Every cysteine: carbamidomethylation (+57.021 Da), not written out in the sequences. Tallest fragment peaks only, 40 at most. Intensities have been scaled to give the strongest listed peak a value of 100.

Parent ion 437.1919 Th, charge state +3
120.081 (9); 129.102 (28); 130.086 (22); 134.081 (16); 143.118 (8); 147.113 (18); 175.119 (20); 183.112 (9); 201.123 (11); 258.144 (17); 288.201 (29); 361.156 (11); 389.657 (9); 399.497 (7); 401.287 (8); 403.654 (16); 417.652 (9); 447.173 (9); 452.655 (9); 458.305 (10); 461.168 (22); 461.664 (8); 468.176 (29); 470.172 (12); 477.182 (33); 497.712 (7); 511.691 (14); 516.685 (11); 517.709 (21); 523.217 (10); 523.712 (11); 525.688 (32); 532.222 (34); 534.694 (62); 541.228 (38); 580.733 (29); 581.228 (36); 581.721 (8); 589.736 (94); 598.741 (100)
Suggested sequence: LDSIFGSFEEK with a calcium ion in place of two protons (+37.947 Da) (unlocalised)
Estimated probability: 0.40
Observed mass: 1308.554 Da
Peak annotations:
147.113  y1
497.712  y8^2
541.228  y9^2
361.156  y9^3
598.741  y10^2
399.497  y10^3
129.102  y1-H2O
130.086  y1-NH3
258.144  y2-H2O
532.222  y9-H2O^2
589.736  y10-H2O^2
201.123  a2
120.081  immonium F

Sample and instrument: The material is from Marchantia polymorpha. Recorded for this sample: run type: fraction series; material: thallus with rhizoids; pooled conditions: Tak-1, Tak-2, Mpfer-1, Mpmri-1; extract: strong cation exchange fractionation; fraction: SCX fraction 6. The protease used was trypsin. MS instrument: Q Exactive Plus | fragmentation: HCD.